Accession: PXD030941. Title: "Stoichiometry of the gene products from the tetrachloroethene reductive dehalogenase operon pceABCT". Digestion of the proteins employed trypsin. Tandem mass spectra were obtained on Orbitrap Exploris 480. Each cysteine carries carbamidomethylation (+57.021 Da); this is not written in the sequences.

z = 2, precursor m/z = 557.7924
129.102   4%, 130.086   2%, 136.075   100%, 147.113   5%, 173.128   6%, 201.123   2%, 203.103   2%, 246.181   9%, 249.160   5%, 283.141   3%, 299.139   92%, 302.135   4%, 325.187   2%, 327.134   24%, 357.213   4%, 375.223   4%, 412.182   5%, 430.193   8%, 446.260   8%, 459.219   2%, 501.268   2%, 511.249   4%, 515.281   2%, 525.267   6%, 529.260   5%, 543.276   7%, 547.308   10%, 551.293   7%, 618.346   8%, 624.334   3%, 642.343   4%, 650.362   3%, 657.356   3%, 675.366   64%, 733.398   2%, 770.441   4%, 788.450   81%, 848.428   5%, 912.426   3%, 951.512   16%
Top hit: YYLGATAEVK
Confidence: high, 99%
Runners-up: none found
Modifications: none
Elemental formula: C52H79N11O16
Calculated monoisotopic mass: 1113.5706 Da
Error: -0.3 ppm
Share of listed intensity explained: 84%
Bond coverage: 9 of 9
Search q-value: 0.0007
Matched peaks: [(129.102, "y(1)-H2O"), (130.086, "y(1)-NH3"), (136.075, "immonium Y"), (147.113, "y(1)"), (246.181, "y(2)"), (299.139, "a(2)"), (302.135, "internal TAE"), (327.134, "b(2)"), (357.213, "y(3)-H2O"), (375.223, "y(3)"), (446.260, "y(4)"), (547.308, "y(5)"), (618.346, "y(6)"), (657.356, "y(7)-H2O"), (675.366, "y(7)"), (770.441, "y(8)-H2O"), (788.450, "y(8)"), (951.512, "y(9)")]